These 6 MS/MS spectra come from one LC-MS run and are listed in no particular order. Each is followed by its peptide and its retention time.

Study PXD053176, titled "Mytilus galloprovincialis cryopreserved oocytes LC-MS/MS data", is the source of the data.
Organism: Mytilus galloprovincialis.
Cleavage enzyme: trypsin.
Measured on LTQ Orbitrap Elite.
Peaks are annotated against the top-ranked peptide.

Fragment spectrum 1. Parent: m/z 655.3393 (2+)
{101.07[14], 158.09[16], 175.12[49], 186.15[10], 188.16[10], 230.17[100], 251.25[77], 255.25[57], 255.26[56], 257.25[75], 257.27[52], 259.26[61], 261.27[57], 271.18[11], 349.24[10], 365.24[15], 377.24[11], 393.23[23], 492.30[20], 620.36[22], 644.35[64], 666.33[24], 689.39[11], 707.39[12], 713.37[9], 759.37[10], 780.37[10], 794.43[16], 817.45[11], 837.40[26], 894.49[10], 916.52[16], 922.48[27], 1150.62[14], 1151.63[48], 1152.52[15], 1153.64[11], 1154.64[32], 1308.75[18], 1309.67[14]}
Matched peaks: 101.07 Q immonium, 158.09 y1-17, 175.12 y1, 230.17 cleaved tag, 349.24 a1, 377.24 b1, 644.35 y6, 666.33 b4, 759.37 y7, 780.37 b5, 837.40 b6, 1309.67 precursor
Suggested sequence: (tmt)-FSSN(deam)NGIQGR - 99%
Eluted at 76.7 min

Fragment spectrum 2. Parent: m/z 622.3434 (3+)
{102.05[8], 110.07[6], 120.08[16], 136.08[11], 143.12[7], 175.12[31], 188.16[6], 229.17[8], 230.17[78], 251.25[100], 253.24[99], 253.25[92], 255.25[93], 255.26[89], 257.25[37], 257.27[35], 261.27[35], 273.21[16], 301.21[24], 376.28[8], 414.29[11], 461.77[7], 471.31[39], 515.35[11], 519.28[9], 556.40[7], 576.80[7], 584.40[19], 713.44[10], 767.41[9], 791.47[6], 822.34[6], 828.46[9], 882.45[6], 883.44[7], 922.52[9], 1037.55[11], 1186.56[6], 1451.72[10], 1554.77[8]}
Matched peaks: 102.05 E immonium, 120.08 F immonium, 175.12 y1, 230.17 cleaved tag, 273.21 a1, 301.21 b1, 414.29 b2, 461.77 y5^2+, 471.31 b3, 515.35 y2-17, 519.28 y6^2+, 556.40 a4, 576.80 y7^2+, 584.40 b4, 713.44 b5, 828.46 b6, 922.52 y5, 1037.55 y6, 1451.72 y10
Suggested sequence: (tmt)-ALGLEN(deam)DNEFK(tmt)R - 99%
Eluted at 105.4 min

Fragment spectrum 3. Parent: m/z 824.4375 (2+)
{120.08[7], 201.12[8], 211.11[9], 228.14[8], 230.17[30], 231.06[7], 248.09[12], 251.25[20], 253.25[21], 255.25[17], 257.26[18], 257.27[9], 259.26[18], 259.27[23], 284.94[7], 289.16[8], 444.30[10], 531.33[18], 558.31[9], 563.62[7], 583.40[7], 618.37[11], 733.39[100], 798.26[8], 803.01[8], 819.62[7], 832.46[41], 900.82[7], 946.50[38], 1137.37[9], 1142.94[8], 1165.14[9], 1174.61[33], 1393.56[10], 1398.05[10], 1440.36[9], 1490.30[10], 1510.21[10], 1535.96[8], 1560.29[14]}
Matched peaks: 201.12 internal-IS, 228.14 internal-NL, 230.17 cleaved tag, 231.06 y2-17, 248.09 y2, 444.30 b2, 531.33 b3, 618.37 b4, 733.39 b5, 832.46 b6, 946.50 b7, 1174.61 b9
Suggested sequence: (tmt)-TISSDVNLDILND - 99%
Eluted at 166.4 min

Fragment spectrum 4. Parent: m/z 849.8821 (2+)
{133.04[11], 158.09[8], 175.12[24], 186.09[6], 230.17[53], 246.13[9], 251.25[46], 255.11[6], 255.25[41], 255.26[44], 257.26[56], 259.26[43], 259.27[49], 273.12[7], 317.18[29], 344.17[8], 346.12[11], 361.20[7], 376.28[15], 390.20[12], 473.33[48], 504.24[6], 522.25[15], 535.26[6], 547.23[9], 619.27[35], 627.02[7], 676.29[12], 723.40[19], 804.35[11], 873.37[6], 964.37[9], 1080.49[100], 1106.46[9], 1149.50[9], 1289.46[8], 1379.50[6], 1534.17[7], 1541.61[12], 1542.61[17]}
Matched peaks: 133.04 C(cam) immonium, 158.09 y1-17, 175.12 y1, 230.17 cleaved tag, 344.17 y2-17, 346.12 internal-GQC(cam), 361.20 y2, 390.20 b1, 504.24 b2, 535.26 y4, 619.27 b3, 676.29 b4, 804.35 b5, 964.37 b6, 1080.49 y9
Suggested sequence: (tmt)-C(cam)NN(deam)GQC(cam)ISSSWR - 99%
Eluted at 85.7 min

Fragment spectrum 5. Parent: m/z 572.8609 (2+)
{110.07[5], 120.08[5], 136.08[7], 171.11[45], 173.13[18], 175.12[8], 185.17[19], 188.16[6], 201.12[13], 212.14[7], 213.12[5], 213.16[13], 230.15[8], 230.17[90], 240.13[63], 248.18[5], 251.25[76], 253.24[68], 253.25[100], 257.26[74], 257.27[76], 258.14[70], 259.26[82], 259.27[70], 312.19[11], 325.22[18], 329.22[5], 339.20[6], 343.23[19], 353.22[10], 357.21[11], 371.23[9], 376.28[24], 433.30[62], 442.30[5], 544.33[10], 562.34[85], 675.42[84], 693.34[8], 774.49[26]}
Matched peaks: 171.11 b2, 230.15 a3, 230.17 cleaved tag, 240.13 b3-18, 258.14 b3, 343.23 a4, 353.22 b4-18, 357.21 internal-GSLV, 371.23 b4, 376.28 y1, 433.30 y2, 544.33 y3-18, 562.34 y3, 675.42 y4, 774.49 y5
Suggested sequence: LGSLVIEGK(tmt) - 99%
Eluted at 98.2 min

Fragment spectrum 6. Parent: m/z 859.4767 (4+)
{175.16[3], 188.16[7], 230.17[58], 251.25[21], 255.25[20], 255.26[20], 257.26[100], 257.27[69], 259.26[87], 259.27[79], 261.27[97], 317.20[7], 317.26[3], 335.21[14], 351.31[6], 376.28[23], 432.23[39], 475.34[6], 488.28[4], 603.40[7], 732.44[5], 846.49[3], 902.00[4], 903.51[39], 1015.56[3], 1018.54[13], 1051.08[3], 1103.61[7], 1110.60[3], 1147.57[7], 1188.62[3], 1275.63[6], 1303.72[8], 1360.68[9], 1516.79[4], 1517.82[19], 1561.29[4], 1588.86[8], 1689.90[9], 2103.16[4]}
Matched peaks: 230.17 cleaved tag, 317.20 b1, 376.28 y1, 432.23 b2, 475.34 y2, 488.28 b5^2+, 603.40 y3, 732.44 y4, 846.49 y5, 902.00 b13^2+, 903.51 y6, 1018.54 y7, 1103.61 b6, 1147.57 y8, 1275.63 y9, 1303.72 b8, 1517.82 b10, 1588.86 b11, 1689.90 b12
Suggested sequence: (tmt)-SDGK(tmt)EQLSVDATLK(tmt)QEN(deam)GNEQVK(tmt) - 99%
Eluted at 105.0 min